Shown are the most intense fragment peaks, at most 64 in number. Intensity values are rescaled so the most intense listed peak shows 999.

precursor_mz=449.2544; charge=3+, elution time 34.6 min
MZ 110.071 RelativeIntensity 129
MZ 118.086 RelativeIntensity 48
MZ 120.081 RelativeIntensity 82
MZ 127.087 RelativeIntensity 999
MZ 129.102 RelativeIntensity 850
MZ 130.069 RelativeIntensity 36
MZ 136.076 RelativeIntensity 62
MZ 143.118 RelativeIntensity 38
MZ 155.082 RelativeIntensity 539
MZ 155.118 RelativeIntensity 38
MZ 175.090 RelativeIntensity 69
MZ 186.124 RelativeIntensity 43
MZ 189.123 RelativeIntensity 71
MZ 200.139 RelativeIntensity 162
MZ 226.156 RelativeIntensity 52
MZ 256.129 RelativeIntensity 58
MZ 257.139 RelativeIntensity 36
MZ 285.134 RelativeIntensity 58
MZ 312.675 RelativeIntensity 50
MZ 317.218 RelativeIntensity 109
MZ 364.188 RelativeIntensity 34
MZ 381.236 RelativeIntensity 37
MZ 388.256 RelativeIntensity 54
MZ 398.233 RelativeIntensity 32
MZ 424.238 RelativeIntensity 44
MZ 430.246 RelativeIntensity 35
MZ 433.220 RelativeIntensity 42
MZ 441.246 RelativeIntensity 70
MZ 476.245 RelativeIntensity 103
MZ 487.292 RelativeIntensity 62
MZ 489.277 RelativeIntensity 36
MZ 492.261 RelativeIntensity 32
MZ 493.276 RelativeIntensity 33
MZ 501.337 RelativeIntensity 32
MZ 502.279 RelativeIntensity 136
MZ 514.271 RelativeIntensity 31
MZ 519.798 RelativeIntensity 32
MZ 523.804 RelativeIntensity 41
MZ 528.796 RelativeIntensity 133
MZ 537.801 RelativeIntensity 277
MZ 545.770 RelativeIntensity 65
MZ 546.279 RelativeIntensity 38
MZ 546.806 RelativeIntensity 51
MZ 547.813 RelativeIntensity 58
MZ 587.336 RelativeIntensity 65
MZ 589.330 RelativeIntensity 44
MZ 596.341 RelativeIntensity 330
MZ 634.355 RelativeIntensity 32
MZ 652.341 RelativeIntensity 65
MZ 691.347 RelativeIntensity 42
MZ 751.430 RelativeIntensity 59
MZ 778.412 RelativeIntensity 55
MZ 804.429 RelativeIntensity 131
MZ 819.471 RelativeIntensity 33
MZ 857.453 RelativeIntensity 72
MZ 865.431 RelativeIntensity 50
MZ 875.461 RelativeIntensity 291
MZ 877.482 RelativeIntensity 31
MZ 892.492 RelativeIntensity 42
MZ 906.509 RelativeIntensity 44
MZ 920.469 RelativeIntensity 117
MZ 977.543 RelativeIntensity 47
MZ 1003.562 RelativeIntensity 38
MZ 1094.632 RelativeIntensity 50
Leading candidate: GPPGTGKSYLAKAV, near certain, 99%
Calculated mass: 1344.7402 Da; Cleavages seen: 9 of 13; Measured neutral mass: 1344.741 Da
Matched peaks: {"y1": 118.086, "y2": 189.123, "y3": 317.218, "y4": 388.256, "y5": 501.337, "y7": 751.430, "y11": 1094.632, "y11 2+": 547.813, "y12 2+": 596.341, "y13 3+": 430.246, "b2": 155.082, "y12-H2O 2+": 587.336, "a2": 127.087, "int PGT": 256.129, "int SYL": 364.188, "int PGTGK": 441.246, "imm. Y": 136.076}

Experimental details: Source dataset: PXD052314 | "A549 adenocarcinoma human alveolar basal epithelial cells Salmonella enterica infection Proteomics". Species in the dataset: Escherichia coli and Homo sapiens. Sample conditions: strain: A549; material: cells. No protease digestion was performed before the peptides were measured. MS2 spectra: HCD, acquired on Orbitrap Exploris 480.